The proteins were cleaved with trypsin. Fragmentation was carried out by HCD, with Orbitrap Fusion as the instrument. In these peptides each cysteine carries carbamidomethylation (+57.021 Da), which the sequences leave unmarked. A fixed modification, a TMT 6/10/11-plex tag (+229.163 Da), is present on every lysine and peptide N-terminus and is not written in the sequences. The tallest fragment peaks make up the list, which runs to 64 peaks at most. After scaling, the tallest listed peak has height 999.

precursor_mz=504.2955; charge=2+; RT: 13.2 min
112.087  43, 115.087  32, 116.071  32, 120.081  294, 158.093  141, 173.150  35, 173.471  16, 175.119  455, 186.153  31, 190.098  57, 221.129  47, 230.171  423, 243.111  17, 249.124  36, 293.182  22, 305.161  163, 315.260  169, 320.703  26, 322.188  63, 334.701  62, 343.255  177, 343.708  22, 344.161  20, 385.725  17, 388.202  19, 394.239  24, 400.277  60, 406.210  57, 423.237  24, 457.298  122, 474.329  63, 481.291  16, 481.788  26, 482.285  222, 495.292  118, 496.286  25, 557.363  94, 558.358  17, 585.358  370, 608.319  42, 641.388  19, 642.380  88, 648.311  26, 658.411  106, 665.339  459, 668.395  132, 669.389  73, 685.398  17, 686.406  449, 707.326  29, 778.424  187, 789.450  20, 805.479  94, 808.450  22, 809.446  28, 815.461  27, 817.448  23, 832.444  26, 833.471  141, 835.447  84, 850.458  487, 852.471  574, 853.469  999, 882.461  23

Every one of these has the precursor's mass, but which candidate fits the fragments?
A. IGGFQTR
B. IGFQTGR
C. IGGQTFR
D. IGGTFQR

C, peptide IGGQTFR. How many b and y ions does each candidate match? 7 for A, 6 for B, 11 for C and 7 for D.

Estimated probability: 0.99
Ion assignments: y6 = 665.339, y1 = 175.119, b5 = 686.406, intact tag = 230.171, b4 = 585.358, imm(F) = 120.081, b1 = 343.255, a1 = 315.260, y2-NH3 = 305.161, y1-NH3 = 158.093, b6 = 833.471, b5-H2O = 668.395, b3 = 457.298, p-H2O++ = 495.292, a5 = 658.411, a4 = 557.363, a6 = 805.479, y2 = 322.188, b2 = 400.277, y3-NH3 = 406.210, TF-CO internal = 221.129, imm(R-NH3) = 112.087, y5 = 608.319, TF internal = 249.124, b6-H2O = 815.461, y6-NH3 = 648.311, y3 = 423.237, GGQ internal = 243.111